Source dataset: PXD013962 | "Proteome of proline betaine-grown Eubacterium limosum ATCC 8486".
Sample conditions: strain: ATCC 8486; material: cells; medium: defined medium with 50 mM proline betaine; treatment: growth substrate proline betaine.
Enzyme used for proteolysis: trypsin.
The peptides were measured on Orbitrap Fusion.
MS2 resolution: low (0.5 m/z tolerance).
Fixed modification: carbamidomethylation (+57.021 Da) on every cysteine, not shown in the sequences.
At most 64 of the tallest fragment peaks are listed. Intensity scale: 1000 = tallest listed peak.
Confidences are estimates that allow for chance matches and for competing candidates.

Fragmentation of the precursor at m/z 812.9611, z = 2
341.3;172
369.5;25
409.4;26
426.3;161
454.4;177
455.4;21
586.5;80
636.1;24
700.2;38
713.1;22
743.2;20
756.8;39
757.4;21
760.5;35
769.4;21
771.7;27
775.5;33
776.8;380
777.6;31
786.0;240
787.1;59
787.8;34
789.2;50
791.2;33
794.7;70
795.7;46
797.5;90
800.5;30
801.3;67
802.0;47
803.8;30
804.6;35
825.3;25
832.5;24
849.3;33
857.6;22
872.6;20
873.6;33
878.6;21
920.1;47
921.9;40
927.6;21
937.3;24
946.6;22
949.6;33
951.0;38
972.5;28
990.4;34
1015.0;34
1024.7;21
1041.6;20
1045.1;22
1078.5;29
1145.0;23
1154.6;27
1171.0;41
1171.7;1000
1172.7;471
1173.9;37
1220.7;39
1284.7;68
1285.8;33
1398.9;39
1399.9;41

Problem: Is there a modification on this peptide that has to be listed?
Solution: Negative.

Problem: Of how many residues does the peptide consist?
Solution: The peptide is 14 residues long.

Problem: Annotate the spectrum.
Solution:
341.3  b3
426.3  a4
454.4  b4
455.4  b4 iso1
760.5  y6
873.6  y7
1154.6  y10-NH3
1171.7  y10
1172.7  y10 iso1
1220.7  b11
1284.7  y11
1285.8  y11 iso1
1398.9  y12
1399.9  y12 iso1

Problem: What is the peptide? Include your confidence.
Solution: {"ILNIPNSIELLEEK": 0.99}

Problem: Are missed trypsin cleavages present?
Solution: None.

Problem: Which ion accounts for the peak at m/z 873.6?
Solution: You are looking at y7 at m/z 873.6, which corresponds to the last 7 residues (IELLEEK), charge 1+.

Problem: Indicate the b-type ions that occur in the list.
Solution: b3, b4 and b11.